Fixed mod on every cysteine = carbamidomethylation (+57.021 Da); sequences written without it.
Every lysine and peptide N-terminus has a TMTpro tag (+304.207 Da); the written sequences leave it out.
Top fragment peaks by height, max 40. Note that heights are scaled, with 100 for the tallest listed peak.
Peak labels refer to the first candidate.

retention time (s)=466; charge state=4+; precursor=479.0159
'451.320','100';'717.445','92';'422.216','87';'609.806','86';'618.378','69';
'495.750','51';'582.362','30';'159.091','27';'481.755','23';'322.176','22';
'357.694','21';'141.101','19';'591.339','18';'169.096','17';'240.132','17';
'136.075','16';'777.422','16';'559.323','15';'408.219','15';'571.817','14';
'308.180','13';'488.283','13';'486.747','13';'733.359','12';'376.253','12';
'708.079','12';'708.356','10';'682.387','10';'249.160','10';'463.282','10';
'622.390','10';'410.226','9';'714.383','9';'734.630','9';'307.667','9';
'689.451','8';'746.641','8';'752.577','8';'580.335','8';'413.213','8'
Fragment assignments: 451.32 = y1, 582.36 = y2, 322.18 = b3²⁺, 714.38 = b4, 357.69 = b4²⁺, 422.22 = b5²⁺, 495.75 = b6²⁺, 609.81 = b8²⁺, 413.21 = b5-H2O²⁺, 486.75 = b6-H2O²⁺
Proposed sequence: NSHAEFLDIMK, probability 99%
PTMs: only the fixed ones
Elemental formula: C73[13C]14H139N17[15N]4O24S
Theoretical neutral mass: 1912.0374 Da
Bonds covered: 7 of 10
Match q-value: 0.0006
Source protein: Deoxyribonuclease TATDN1 (TATDN1, Q6P1N9)
Species: Homo sapiens
Measured neutral mass: 1912.034 Da
Order taken from the database: N1-H3, L7-D8

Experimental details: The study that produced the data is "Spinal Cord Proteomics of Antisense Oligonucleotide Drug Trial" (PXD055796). The sample is from Homo sapiens. Post-mortem spinal cord tissue from C9orf72 ALS patients treated with the antisense oligonucleotide BIIB078, untreated C9orf72 ALS cases and controls was profiled by global proteomics to assess target engagement and proteome changes. Samples were TMT-multiplexed in two batches, each fractionated offline by high-pH reversed-phase chromatography. Conditions of this sample: run type: fraction series; material: spinal cord tissue; extract: high-pH reversed-phase peptide fraction; fraction: 87. Proteolysis: trypsin. Precursors were fragmented using HCD; instrument: Orbitrap Astral.